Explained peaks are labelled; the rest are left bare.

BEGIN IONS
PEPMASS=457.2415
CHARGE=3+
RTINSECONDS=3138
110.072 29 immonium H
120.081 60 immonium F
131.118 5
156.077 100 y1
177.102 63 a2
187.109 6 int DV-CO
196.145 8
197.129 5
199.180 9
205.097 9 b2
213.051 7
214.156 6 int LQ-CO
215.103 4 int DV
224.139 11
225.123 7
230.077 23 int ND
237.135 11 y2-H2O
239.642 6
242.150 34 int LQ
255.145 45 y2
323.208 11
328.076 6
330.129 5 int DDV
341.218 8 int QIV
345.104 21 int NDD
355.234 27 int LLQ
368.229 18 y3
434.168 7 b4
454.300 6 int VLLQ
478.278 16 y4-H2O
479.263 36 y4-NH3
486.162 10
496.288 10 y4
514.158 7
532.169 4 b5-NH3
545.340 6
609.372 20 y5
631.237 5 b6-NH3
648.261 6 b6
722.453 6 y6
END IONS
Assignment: GFNDDVLLQIVH
P(correct): 0.99
PTMs: none
Monoisotopic mass: 1368.7038 Da
Mass error: -0.8 ppm
Matched intensity: 86%
Protein match: Large ribosomal subunit protein mL65 (MRPS30, Q9NP92)
Protein positions: 412-423
Observed mass: 1368.703 Da
Order taken from the database: G1-F2, N3-D4, D5-V6

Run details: Species: Homo sapiens. Fragmentation = HCD.